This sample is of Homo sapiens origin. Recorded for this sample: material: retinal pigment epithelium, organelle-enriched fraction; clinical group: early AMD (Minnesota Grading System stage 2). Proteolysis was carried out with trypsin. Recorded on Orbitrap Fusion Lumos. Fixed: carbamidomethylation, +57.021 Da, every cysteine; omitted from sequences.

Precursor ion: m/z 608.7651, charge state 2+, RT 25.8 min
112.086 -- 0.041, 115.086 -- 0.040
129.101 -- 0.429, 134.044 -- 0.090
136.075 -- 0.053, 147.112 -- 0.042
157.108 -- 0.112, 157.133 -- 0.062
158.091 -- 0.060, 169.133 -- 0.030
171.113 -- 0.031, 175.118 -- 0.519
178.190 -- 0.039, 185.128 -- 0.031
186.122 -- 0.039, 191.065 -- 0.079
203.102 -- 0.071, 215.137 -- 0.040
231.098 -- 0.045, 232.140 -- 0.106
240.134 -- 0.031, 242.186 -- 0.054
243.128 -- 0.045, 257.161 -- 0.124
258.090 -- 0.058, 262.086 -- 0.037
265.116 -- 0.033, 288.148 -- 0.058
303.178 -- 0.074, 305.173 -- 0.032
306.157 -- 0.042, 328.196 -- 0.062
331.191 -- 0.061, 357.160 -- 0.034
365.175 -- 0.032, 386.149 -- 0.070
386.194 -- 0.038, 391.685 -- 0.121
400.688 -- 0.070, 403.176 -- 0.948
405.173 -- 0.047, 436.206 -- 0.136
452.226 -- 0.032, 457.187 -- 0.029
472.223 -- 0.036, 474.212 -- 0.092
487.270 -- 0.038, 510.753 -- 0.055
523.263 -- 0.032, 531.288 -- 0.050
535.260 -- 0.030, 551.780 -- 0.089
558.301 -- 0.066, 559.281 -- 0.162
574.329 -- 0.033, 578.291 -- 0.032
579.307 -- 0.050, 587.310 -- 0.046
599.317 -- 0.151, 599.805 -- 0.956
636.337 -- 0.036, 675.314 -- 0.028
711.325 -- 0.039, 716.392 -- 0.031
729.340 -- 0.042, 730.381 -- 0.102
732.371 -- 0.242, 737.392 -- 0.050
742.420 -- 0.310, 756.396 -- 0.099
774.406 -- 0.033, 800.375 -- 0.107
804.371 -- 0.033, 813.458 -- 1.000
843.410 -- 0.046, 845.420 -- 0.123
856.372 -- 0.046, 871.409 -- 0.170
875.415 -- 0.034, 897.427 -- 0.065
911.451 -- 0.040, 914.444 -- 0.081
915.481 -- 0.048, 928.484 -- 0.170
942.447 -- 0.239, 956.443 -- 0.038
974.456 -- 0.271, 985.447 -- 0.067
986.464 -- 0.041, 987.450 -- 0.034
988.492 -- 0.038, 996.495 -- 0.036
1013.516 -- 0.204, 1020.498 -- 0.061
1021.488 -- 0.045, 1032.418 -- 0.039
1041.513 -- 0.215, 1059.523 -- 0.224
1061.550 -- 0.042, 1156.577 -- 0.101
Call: LASNHLTCEGD
Match confidence: 0.60
Also possible: another sequence or form (prob. 0.40)
Fragment ions:
134.04 y1
191.07 y2
1032.42 y9
185.13 b2
523.26 b5
636.34 b6
737.39 b7
897.43 b8
157.13 a2